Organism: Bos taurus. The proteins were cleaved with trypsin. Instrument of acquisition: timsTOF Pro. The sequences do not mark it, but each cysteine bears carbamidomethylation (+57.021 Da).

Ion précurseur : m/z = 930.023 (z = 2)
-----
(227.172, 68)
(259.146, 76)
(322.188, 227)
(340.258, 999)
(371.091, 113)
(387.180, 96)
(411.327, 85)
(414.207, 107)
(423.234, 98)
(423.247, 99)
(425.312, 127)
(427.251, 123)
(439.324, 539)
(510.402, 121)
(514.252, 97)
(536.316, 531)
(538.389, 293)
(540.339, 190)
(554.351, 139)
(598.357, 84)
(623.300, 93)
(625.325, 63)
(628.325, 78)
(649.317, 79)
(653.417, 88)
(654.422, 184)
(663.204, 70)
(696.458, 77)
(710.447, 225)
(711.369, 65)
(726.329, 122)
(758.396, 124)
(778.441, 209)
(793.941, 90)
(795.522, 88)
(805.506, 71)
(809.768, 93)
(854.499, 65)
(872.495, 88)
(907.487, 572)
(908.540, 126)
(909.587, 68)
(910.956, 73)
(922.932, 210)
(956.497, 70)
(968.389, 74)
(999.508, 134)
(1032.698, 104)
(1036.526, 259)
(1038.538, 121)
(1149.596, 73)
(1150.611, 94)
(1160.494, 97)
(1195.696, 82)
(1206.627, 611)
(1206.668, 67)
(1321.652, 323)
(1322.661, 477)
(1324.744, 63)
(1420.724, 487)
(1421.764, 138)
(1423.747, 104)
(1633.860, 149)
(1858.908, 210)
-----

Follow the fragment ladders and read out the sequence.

With m/z 930.023 and charge 2+, the precursor has a neutral mass of 1858.031 Da.

y ions read from the C-terminal end; the starting point is water plus a proton (19.018):
y2 322.188: +303.170 = maybe F + R; order not shown
y3 423.234: +101.046 = T
y4 536.316: +113.082 = L/I
y6 778.441: +242.125 = maybe E + L/I, or K + N; order not shown
y7 907.487: +129.046 = E
y8 1036.526: +129.039 = E
y9 1149.596: +113.070 = L/I
y10 1206.627: +57.031 = G
y11 1321.652: +115.025 = D
y12 1420.724: +99.072 = V
Delta (MH+ - last y): 438.31 = an open gap

b ladder, starting at 1.007 for a proton, read from the N-terminus:
b2 227.172: +226.165 = maybe L/I + L/I
b3 340.258: +113.086 = L/I
b4 439.324: +99.066 = V
b5 538.389: +99.065 = V
b6 653.417: +115.028 = D
b7 710.447: +57.030 = G

Sequence with mass gaps: [gap 226.165]LVVDGLEE[gap 242.125]LT[gap 303.170]. L = Leu or Ile.

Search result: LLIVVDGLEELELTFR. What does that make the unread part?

- LL: calculated 226.168, observed 226.165
- LE: calculated 242.127, observed 242.125
- FR: calculated 303.170, observed 303.170
Its calculated mass is 1858.045 Da, and the precursor gives 1858.031.

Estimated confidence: 99%
Marked peaks: b3 = 340.258 | y10 = 1206.627 | y7 = 907.487 | b4 = 439.324 | y4 = 536.316 | y12 = 1420.724 | y11 isotope = 1322.661 | y11 = 1321.652 | b5 = 538.389 | y8 = 1036.526 | y2 = 322.188 | b7 = 710.447 | y6 = 778.441 | internal LIVV = 425.312 | internal IVVD = 427.251 | y3 = 423.234 | b6 = 653.417 | a4 = 411.327 | y9 = 1149.596 | b8-H2O = 805.506 | b2 = 227.172